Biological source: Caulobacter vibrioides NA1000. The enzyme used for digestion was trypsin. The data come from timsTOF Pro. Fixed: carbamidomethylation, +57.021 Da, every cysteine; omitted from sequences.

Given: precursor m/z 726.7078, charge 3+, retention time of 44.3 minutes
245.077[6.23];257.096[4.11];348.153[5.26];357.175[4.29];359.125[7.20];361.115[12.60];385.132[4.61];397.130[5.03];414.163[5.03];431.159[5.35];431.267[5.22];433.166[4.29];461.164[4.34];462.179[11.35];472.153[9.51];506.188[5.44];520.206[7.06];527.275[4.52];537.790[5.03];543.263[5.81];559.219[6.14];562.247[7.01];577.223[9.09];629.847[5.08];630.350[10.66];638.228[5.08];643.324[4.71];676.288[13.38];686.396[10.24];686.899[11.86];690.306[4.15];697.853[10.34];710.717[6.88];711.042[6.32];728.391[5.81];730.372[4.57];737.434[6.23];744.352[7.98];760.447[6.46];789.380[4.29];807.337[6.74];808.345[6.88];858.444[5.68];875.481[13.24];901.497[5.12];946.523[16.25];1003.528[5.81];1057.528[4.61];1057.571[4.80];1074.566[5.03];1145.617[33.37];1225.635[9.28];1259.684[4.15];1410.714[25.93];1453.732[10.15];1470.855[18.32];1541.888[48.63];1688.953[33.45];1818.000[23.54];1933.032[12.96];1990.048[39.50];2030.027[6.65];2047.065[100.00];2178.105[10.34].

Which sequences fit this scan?
1. MGGDEFAVLLAQADKETALAK - 0.99

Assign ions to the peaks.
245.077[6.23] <internal DE>;257.096[4.11] <?>;348.153[5.26] <internal EFA>;357.175[4.29] <?>;359.125[7.20] <?>;361.115[12.60] <b4>;385.132[4.61] <?>;397.130[5.03] <?>;414.163[5.03] <?>;431.159[5.35] <?>;431.267[5.22] <internal FAVL>;433.166[4.29] <?>;461.164[4.34] <?>;462.179[11.35] <?>;472.153[9.51] <b5-H2O>;506.188[5.44] <?>;520.206[7.06] <?>;527.275[4.52] <?>;537.790[5.03] <y10^2>;543.263[5.81] <?>;559.219[6.14] <?>;562.247[7.01] <?>;577.223[9.09] <?>;629.847[5.08] <y12^2>;630.350[10.66] <?>;638.228[5.08] <?>;643.324[4.71] <?>;676.288[13.38] <?>;686.396[10.24] <y13^2>;686.899[11.86] <y13^2 13C>;690.306[4.15] <?>;697.853[10.34] <?>;710.717[6.88] <?>;711.042[6.32] <?>;728.391[5.81] <?>;730.372[4.57] <?>;737.434[6.23] <?>;744.352[7.98] <?>;760.447[6.46] <y7>;789.380[4.29] <?>;807.337[6.74] <b8>;808.345[6.88] <b8 13C>;858.444[5.68] <y8-NH3>;875.481[13.24] <y8>;901.497[5.12] <?>;946.523[16.25] <y9>;1003.528[5.81] <?>;1057.528[4.61] <?>;1057.571[4.80] <y10-NH3>;1074.566[5.03] <y10>;1145.617[33.37] <y11>;1225.635[9.28] <?>;1259.684[4.15] <?>;1410.714[25.93] <?>;1453.732[10.15] <?>;1470.855[18.32] <y14>;1541.888[48.63] <y15>;1688.953[33.45] <y16>;1818.000[23.54] <y17>;1933.032[12.96] <y18>;1990.048[39.50] <y19>;2030.027[6.65] <y20-NH3>;2047.065[100.00] <y20>;2178.105[10.34] <p>.